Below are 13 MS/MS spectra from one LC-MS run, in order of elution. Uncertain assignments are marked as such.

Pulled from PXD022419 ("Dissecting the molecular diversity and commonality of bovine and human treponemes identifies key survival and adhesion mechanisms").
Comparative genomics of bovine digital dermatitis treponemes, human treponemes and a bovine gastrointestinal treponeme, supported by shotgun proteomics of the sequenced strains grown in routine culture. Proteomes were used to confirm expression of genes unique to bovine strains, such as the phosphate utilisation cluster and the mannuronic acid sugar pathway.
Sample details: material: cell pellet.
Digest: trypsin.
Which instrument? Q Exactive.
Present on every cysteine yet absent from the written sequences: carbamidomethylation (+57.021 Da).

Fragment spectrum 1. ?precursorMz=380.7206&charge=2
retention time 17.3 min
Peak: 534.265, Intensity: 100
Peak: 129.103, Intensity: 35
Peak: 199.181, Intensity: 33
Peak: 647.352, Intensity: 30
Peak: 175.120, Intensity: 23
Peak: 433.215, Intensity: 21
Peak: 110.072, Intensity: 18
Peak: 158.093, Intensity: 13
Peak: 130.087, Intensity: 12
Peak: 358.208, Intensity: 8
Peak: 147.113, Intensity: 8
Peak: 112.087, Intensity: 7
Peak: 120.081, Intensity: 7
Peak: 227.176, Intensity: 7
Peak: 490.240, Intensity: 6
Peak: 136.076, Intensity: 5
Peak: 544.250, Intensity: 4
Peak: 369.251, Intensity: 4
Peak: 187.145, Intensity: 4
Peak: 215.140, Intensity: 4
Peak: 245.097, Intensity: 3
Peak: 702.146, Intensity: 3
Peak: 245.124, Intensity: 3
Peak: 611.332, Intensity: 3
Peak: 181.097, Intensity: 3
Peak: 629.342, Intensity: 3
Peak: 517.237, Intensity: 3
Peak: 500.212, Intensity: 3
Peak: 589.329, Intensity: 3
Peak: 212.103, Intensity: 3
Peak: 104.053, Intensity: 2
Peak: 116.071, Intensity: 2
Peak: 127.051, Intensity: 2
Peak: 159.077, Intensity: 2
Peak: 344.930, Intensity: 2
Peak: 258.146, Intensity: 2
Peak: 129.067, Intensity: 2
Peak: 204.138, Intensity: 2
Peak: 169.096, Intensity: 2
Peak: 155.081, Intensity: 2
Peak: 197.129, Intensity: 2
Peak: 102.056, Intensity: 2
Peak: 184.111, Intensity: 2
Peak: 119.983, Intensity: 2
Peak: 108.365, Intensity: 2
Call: ILTGNSR
ID confidence: fair
Fragment assignments: imm R-NH3 112.087 | y1-NH3 158.093 | int TG 159.077 | y1 175.120 | int LT-CO 187.145 | int LT-H2O 197.129 | a2 199.181 | int LT 215.140 | b2 227.176 | y2-NH3 245.124 | y4 433.215 | y5-NH3 517.237 | y5 534.265 | y6-H2O 629.342 | y6 647.352

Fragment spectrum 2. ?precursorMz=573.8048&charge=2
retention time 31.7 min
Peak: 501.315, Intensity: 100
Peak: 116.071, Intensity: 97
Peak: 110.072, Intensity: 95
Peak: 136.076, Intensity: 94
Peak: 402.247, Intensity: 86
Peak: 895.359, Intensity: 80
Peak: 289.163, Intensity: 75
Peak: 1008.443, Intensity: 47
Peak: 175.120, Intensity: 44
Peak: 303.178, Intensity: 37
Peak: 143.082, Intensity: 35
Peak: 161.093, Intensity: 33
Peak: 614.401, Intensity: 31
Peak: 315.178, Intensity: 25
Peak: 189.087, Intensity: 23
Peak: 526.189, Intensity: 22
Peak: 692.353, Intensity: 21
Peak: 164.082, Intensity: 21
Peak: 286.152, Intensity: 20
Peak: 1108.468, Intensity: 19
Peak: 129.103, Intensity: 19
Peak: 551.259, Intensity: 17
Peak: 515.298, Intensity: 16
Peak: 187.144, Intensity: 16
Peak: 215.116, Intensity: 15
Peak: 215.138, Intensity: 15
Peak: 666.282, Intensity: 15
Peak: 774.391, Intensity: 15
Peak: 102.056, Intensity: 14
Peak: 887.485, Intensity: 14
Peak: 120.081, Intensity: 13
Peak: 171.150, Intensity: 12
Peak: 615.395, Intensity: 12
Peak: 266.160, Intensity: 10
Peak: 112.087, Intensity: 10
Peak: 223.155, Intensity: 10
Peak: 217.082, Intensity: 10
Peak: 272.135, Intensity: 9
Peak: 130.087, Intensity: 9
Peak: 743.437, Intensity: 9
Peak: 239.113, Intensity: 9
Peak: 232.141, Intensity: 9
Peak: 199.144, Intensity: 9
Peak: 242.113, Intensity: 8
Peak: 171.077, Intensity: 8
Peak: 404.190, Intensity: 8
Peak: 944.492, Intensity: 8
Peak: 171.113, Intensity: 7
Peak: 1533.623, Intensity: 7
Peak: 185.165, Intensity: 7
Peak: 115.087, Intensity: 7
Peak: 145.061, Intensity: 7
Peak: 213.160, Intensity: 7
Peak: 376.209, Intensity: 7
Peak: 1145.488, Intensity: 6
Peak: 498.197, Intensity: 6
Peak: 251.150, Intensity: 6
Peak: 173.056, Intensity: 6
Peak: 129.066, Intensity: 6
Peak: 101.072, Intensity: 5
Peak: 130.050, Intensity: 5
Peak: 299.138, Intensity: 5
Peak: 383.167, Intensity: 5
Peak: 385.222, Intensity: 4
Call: not identified

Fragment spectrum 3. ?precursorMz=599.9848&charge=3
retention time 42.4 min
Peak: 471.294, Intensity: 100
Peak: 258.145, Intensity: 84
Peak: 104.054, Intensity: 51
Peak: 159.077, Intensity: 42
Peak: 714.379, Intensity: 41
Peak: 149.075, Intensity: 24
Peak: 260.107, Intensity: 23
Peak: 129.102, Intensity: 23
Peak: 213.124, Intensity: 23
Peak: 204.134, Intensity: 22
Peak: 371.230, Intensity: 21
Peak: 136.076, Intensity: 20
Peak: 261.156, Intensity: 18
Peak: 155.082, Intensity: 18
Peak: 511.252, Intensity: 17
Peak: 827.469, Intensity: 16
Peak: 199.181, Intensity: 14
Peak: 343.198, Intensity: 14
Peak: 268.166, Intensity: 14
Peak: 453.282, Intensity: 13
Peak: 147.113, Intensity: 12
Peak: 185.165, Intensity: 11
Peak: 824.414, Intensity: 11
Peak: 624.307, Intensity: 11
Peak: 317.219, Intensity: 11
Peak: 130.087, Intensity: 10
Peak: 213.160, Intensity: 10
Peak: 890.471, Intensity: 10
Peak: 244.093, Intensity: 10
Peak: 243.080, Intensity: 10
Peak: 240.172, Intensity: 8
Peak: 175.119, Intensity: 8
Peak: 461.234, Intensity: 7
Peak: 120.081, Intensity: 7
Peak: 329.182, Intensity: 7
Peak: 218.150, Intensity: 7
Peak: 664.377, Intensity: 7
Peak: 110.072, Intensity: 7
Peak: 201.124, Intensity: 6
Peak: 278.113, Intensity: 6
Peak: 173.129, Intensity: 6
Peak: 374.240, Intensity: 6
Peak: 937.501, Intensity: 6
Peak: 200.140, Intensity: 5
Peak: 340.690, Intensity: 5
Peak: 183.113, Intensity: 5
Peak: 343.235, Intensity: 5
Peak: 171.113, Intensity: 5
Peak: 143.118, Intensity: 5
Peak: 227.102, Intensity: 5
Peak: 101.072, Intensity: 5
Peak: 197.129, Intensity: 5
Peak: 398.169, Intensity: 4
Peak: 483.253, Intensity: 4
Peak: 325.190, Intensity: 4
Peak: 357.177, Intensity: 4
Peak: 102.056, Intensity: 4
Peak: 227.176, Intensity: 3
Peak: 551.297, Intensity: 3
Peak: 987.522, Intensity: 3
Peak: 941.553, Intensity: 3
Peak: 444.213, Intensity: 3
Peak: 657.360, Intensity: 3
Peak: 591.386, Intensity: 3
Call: KVLSHDMPPELAAYAR
ID confidence: tentative
Fragment assignments: imm E 102.056 | imm M 104.054 | imm H 110.072 | imm Y 136.076 | y1 175.119 | b6++ 340.690 | y5 551.297 | y6 664.377 | y8 890.471 | y9 987.522
Likely also present: SAVLIGGEPGIGK (2+), giving y1 147.113 | b2 159.077 | y2 204.134 | b3 258.145 | y3 317.219 | b4 371.230 | y4 374.240 | y5 471.294 | y7 657.360 | y8 714.379

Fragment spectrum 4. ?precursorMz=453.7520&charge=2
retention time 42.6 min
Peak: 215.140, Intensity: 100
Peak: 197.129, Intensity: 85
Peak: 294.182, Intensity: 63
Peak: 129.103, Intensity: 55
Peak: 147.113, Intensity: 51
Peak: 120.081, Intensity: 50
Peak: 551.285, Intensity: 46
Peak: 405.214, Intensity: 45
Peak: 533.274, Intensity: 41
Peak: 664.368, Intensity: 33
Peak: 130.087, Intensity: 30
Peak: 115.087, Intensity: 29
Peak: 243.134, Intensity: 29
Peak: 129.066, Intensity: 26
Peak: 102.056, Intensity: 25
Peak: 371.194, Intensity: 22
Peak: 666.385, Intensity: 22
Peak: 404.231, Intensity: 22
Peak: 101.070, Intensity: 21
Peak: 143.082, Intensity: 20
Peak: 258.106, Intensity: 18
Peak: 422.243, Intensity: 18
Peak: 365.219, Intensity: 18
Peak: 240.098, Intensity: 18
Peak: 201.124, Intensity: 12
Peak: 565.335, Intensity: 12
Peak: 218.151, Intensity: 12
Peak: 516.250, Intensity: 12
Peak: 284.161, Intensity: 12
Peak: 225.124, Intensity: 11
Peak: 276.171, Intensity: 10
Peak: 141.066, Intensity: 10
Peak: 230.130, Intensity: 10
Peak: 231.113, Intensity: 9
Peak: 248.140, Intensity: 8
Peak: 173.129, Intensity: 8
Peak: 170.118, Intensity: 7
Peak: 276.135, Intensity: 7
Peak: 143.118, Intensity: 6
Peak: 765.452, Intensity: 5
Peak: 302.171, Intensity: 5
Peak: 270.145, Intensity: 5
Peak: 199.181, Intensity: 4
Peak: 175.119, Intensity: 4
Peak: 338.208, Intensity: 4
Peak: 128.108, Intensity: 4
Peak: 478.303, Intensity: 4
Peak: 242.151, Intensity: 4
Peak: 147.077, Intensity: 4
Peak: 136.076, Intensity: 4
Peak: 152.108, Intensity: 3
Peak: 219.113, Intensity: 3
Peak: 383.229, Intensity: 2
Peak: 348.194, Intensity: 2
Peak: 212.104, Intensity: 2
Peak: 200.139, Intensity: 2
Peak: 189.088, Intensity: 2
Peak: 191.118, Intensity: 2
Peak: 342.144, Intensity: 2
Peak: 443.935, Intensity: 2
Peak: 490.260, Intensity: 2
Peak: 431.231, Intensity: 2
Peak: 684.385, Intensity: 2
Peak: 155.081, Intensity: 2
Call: ELLEQFK
ID confidence: good
Formula: C42H67N9O13
Error: +4.0 ppm
Bond coverage: 5 of 6
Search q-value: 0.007
Fragment assignments: a1 102.056 | imm F 120.081 | y1-H2O 129.103 | y1-NH3 130.087 | y1 147.113 | a2 215.140 | b2-H2O 225.124 | b2 243.134 | int QF-CO 248.140 | int QF 276.135 | y2-H2O 276.171 | y2 294.182 | b3-H2O 338.208 | int LEQ 371.194 | y3-H2O 404.231 | y3-NH3 405.214 | y3 422.243 | y4-H2O 533.274 | y4 551.285 | y5 664.368
Likely also present: AAVTSLFAK (2+), giving b2 143.082 | y2 218.151 | b3 242.151 | y3 365.219 | y4 478.303 | y5 565.335 | y6 666.385 | y7 765.452

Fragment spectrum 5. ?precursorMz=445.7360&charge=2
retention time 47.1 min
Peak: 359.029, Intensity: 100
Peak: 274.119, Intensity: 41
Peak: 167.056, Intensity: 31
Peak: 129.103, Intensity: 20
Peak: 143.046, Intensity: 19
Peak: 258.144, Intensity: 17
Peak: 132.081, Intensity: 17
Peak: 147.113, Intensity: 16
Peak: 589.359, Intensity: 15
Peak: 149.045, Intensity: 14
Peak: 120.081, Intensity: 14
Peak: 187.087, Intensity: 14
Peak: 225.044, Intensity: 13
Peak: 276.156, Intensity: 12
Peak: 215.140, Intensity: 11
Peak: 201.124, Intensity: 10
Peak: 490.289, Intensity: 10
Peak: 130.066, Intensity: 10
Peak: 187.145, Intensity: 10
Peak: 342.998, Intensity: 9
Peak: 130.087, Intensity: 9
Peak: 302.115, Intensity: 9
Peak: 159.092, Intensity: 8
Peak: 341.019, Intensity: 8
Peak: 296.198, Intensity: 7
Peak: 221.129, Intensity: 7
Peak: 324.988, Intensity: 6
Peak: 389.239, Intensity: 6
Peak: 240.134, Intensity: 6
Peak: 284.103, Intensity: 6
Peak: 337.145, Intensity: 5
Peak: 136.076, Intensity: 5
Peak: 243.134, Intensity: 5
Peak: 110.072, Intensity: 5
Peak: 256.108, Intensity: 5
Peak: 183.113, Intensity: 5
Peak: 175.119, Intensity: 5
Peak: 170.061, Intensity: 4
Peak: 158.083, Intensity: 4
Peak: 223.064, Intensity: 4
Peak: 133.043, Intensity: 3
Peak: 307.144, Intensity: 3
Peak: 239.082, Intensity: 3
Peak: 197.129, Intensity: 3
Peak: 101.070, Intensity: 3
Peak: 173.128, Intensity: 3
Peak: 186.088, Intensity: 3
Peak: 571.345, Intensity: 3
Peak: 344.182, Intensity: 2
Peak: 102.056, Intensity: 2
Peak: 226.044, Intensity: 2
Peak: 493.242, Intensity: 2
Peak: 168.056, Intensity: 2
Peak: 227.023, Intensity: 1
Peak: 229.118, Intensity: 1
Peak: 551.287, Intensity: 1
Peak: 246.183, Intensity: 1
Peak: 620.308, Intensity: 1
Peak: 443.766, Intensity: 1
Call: DWVTLEK
ID confidence: good
Formula: C41H63N9O13
Error: +3.3 ppm
Bond coverage: 5 of 6
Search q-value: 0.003
Fragment assignments: imm E 102.056 | y1-H2O 129.103 | y1-NH3 130.087 | y1 147.113 | imm W 159.092 | y2-H2O 258.144 | a2 274.119 | y2 276.156 | b2-H2O 284.103 | b2 302.115 | int TLE 344.182 | y3 389.239 | y4 490.289 | y5-H2O 571.345 | y5 589.359

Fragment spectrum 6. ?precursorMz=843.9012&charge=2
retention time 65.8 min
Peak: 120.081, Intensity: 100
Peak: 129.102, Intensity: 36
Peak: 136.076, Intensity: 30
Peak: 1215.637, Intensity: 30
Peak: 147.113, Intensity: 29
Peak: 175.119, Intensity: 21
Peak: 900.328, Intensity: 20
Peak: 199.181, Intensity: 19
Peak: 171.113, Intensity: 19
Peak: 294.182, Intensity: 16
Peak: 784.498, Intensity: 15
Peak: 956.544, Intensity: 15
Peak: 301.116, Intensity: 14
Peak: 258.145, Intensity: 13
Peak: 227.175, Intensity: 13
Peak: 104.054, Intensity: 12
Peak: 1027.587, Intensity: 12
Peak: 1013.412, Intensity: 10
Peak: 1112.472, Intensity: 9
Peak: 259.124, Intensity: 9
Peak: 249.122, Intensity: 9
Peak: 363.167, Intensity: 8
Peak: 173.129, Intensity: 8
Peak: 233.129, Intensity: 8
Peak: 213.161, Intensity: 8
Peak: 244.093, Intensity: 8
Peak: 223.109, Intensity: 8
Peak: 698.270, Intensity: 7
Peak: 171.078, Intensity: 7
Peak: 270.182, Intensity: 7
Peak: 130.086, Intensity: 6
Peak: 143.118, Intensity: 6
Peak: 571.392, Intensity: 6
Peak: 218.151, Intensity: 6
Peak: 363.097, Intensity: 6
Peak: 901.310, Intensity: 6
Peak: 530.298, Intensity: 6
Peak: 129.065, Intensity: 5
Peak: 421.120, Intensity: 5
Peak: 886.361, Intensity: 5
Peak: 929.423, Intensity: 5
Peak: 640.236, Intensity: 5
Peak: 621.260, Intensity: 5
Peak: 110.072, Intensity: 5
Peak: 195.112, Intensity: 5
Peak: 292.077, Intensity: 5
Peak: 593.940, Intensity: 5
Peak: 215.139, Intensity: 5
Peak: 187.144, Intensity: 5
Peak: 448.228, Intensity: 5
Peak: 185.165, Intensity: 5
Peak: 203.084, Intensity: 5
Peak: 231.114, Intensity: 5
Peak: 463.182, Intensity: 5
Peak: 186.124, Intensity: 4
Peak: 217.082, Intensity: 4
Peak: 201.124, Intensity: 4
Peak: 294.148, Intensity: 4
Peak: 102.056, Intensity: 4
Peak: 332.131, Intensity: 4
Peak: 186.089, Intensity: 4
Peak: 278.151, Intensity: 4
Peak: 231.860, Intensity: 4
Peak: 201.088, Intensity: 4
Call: LGFSGLVISDCMEMK
ID confidence: good
Formula: C72H119N17O23S3
Error: +3.1 ppm
Bond coverage: 7 of 14
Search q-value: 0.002
Fragment assignments: imm E 102.056 | imm M 104.054 | imm F 120.081 | y1-H2O 129.102 | y1-NH3 130.086 | a2 143.118 | y1 147.113 | b2 171.113 | int SGL 258.145 | int GLV 270.182 | y2 278.151 | int SDC 363.097 | int CME 421.120 | y5 698.270 | y7 900.328 | y8 1013.412 | y9 1112.472

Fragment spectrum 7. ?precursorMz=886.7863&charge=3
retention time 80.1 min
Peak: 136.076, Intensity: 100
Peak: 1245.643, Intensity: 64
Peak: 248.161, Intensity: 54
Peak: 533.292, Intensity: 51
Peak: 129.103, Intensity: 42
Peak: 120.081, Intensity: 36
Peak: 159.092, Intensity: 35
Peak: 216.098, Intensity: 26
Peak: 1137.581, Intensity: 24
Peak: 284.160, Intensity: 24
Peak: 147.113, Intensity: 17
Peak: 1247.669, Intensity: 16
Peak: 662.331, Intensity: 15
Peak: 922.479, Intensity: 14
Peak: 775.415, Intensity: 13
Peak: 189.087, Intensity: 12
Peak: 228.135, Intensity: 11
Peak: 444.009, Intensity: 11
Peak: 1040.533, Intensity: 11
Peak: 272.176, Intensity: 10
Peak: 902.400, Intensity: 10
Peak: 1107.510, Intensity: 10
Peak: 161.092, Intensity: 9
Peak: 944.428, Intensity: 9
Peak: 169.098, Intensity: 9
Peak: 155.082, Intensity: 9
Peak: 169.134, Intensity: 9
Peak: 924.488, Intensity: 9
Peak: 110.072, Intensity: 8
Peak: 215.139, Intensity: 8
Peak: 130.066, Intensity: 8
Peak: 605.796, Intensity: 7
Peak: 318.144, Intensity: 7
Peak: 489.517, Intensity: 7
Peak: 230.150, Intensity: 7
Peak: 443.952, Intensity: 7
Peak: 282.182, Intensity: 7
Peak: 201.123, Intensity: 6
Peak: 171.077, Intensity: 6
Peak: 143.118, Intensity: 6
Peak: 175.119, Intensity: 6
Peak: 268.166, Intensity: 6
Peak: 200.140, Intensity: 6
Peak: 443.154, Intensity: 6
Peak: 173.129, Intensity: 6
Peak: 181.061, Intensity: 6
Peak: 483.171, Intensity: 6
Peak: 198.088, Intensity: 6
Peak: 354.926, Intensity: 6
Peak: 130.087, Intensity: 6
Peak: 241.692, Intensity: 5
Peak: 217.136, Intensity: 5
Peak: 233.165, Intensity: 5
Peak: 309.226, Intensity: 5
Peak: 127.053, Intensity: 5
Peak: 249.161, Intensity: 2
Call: TSLIDRETNTNYLNTFLEGLDTK
ID confidence: good
Formula: C115H184N30O42
Error: +7.0 ppm
Bond coverage: 8 of 22
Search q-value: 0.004
Fragment assignments: imm F 120.081 | y1-H2O 129.103 | y1-NH3 130.087 | imm Y 136.076 | y1 147.113 | a2 161.092 | b2-H2O 171.077 | int SL-CO 173.129 | b2 189.087 | int TN-H2O 198.088 | int LN-CO 200.140 | int SL 201.123 | int TN 216.098 | int LN 228.135 | y2-H2O 230.150 | y2 248.161 | b3-H2O 284.160 | y5 533.292 | y6 662.331 | y7 775.415 | y8 922.479 | y10 1137.581

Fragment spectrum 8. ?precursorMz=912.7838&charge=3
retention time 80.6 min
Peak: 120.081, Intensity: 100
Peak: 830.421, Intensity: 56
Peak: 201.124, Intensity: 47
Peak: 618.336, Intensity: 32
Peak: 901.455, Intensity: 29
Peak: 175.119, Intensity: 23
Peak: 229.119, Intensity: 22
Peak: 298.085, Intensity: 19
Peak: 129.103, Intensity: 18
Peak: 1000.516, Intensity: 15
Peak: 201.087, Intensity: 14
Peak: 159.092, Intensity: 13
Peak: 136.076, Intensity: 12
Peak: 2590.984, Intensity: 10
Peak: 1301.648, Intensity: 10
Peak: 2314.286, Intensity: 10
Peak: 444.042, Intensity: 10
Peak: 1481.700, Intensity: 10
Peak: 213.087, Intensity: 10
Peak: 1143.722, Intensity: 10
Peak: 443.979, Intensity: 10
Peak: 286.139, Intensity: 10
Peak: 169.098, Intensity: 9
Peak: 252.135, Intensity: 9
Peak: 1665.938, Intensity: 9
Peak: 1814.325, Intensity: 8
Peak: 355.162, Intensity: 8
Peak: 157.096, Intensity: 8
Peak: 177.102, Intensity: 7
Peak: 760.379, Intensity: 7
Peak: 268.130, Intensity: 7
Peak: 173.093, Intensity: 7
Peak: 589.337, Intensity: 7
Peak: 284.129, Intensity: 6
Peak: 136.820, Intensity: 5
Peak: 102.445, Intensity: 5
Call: not identified

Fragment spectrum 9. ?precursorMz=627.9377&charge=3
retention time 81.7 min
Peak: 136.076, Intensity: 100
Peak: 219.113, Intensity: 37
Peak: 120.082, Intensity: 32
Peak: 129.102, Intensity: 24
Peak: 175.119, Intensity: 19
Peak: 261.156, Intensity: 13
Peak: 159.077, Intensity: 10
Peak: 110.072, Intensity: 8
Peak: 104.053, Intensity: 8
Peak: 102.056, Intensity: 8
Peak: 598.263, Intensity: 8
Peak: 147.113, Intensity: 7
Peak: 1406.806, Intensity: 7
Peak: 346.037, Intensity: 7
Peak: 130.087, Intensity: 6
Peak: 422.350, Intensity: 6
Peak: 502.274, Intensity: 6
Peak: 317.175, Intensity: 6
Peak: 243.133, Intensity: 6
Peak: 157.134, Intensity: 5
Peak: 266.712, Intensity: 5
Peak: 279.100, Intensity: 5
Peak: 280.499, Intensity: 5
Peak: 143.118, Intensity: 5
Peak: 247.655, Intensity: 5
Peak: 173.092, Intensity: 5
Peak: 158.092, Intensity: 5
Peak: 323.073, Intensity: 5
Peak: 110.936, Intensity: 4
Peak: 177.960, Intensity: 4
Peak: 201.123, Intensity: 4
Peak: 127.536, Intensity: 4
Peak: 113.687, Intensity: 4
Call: unidentified

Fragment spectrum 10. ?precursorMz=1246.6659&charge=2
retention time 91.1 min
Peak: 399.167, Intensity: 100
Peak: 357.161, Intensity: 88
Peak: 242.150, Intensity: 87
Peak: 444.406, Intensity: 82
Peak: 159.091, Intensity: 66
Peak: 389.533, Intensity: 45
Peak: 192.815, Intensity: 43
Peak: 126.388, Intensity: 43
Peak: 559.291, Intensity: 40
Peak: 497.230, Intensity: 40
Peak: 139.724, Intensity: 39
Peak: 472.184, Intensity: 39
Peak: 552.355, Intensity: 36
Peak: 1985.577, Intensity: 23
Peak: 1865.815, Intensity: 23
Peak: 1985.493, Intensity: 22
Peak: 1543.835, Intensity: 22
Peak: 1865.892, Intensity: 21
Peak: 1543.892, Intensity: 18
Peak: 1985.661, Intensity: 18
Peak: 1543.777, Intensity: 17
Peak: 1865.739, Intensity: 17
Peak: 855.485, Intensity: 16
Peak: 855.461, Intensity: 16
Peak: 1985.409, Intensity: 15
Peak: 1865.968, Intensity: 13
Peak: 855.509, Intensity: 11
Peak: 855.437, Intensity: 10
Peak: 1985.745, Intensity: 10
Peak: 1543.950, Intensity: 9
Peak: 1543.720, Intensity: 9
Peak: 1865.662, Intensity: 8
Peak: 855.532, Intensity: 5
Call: no confident match

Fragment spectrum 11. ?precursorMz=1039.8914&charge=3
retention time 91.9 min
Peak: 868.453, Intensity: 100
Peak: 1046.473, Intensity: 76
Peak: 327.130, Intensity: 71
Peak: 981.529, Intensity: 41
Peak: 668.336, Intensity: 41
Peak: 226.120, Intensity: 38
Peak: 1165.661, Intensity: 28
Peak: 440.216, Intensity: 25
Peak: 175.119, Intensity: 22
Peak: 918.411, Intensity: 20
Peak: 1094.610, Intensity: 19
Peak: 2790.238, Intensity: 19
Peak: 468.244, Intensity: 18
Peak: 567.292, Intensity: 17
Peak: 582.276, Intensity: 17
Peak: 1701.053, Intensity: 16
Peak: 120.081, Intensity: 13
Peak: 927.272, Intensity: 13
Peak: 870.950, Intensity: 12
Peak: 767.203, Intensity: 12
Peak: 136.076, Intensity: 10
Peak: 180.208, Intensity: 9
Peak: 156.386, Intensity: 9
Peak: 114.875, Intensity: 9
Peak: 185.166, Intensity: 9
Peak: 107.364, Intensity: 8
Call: VIPQLEDYTAQPNDLAALALLSLTYTQR
ID confidence: good
Formula: C140H225N35O45
Error: +4.2 ppm
Bond coverage: 7 of 27
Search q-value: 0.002
Fragment assignments: imm Y 136.076 | y1 175.119 | a2 185.166 | int PQ 226.120 | int PND 327.130 | int PNDL 440.216 | int PQLE 468.244 | y4 567.292 | y5 668.336 | y7 868.453 | y8 981.529 | y9 1094.610 | y10 1165.661

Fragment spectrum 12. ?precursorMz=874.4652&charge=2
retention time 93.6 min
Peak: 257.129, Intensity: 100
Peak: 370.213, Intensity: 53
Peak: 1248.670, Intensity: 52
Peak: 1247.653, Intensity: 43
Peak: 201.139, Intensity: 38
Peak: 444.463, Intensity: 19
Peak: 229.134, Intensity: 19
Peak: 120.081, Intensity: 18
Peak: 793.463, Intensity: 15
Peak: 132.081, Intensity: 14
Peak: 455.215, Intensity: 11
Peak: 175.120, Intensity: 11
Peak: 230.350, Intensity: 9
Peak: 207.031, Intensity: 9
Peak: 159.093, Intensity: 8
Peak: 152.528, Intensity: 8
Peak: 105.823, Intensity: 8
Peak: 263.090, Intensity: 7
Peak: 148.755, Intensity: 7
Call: none found

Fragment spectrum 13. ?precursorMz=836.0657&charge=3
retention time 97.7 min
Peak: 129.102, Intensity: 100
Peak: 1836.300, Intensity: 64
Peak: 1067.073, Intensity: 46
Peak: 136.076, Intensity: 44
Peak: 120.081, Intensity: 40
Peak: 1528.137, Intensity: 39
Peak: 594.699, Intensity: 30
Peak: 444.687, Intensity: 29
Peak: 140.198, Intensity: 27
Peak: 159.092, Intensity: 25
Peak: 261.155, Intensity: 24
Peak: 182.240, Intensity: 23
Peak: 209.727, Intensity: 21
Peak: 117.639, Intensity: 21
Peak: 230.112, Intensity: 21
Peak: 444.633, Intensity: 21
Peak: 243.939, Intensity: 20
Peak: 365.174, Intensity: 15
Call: not identified